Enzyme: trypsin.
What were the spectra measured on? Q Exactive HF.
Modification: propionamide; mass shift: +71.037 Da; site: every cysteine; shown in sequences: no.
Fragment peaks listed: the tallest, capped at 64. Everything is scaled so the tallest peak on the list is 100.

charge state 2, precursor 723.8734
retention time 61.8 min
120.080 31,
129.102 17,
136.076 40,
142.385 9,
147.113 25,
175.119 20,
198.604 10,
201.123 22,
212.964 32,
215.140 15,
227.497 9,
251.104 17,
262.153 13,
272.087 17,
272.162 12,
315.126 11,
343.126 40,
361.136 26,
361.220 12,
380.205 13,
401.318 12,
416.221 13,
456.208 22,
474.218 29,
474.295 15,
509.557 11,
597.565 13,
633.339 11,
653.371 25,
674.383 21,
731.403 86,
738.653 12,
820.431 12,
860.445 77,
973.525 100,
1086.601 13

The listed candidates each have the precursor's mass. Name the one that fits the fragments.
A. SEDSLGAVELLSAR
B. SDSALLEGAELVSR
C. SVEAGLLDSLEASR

Candidate B. The counts of b and y ions that match are 1 for A, 11 for B and 2 for C.

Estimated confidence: high
Marked peaks: y9 = 973.525, y7 = 731.403, y8 = 860.445, b4-H2O = 343.126, b5 = 474.218, b4 = 361.136, b5-H2O = 456.208, y6 = 674.383, y1 = 175.119, b3-H2O = 272.087, y4 = 474.295, y2 = 262.153, y10 = 1086.601, SAL internal = 272.162, y3 = 361.220